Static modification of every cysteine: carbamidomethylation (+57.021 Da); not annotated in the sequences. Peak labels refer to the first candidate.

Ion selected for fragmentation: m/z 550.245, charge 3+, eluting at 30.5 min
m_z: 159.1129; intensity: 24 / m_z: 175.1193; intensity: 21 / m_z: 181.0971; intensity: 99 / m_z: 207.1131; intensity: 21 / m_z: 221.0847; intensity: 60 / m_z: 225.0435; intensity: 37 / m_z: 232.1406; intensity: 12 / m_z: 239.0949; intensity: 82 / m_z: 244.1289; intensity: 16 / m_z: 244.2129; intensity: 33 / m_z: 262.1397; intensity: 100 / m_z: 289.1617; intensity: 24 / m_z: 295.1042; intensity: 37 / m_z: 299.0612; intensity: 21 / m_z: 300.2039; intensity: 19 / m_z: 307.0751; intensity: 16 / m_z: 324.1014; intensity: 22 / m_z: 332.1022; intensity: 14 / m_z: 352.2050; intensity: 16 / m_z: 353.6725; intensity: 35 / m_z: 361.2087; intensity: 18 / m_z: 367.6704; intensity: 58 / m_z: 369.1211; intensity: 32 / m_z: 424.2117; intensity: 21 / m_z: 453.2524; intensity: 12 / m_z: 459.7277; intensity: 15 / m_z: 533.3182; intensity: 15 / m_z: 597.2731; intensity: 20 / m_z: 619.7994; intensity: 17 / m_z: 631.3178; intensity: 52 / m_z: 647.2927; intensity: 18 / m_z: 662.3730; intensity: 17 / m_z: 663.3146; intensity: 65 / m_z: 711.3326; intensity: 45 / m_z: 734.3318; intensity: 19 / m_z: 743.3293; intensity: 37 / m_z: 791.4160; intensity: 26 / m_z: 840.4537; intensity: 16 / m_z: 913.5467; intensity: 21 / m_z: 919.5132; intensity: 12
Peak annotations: 244.13 [y(2)-H2O], 262.14 [y(2)], 324.10 [b(2)], 361.21 [y(3)], 619.80 [y(11)++], 631.32 [y(12)-CH4SO++], 662.37 [y(6)], 663.31 [y(12)++], 711.33 [y(13)-CH4SO++], 734.33 [y(13)-H2O++], 743.33 [y(13)++], 791.42 [y(7)], 919.51 [y(8)]
Peptide matches:
#1 YCSGM(+15.99)DKESTLVDK (very high)
Modified residues: oxidation on M5 | Formula: C67H109N17O27S2 | Cleavages seen: 8 of 13 | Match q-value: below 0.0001 | Protein: Gal/GalNAc lectin heavy subunit, putative (EHI_046650, C4M7A1) | Position in protein: 869-882 | Observed mass: 1647.713 Da

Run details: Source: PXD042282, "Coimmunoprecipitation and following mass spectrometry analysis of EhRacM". Taxonomy: Entamoeba histolytica HM-1:IMSS. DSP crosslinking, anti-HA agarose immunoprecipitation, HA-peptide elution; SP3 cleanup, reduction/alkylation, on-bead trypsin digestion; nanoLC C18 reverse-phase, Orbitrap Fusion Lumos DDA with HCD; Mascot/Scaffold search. Peptides were generated by digestion with trypsin. Mass spectrometer: Orbitrap Fusion Lumos.